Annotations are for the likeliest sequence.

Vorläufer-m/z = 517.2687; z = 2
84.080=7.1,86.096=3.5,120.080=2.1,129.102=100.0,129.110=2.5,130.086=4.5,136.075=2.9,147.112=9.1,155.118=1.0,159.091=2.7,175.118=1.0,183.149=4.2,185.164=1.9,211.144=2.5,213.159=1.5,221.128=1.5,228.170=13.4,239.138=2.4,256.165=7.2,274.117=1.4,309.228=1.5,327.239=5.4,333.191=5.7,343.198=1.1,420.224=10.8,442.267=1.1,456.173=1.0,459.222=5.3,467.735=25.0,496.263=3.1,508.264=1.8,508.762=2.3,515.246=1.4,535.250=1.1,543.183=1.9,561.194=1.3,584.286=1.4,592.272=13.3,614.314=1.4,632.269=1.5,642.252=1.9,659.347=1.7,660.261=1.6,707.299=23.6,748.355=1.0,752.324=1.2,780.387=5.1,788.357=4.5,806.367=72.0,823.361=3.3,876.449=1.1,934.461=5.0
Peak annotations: {"y1": 147.112, "y2": 333.191, "y3": 420.224, "y4": 535.250, "y5": 592.272, "y6": 707.299, "y7": 806.367, "y8": 934.461, "y8++": 467.735, "b2": 228.170, "b3": 327.239, "b4": 442.267, "b6": 614.314, "y1-H2O": 129.102, "y1-NH3": 130.086, "y7-H2O": 788.357, "y8-NH3++": 459.222, "b2-NH3": 211.144, "b3-H2O": 309.228, "parent-H2O++": 508.264, "int. SW": 274.117, "int. KVD": 343.198, "immonium K-NH3": 84.080, "immonium W": 159.091}
Proposed peptides:
1) VKVDGDSWK	very high, 99%
Mods: none | Elemental formula: C46H72N12O15 | Mass error: -1.1 ppm | Share of listed intensity explained: 84% | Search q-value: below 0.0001 | Residues the ladder does not order: none

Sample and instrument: Derived from Prevotella intermedia ATCC 25611 = DSM 20706. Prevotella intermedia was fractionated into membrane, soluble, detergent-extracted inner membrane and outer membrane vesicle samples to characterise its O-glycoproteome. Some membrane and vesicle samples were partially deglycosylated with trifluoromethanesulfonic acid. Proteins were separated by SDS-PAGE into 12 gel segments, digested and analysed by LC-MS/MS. Experimental condition: strain: ATCC 25611. The enzyme used for digestion was trypsin. The instrument was Orbitrap Fusion Lumos.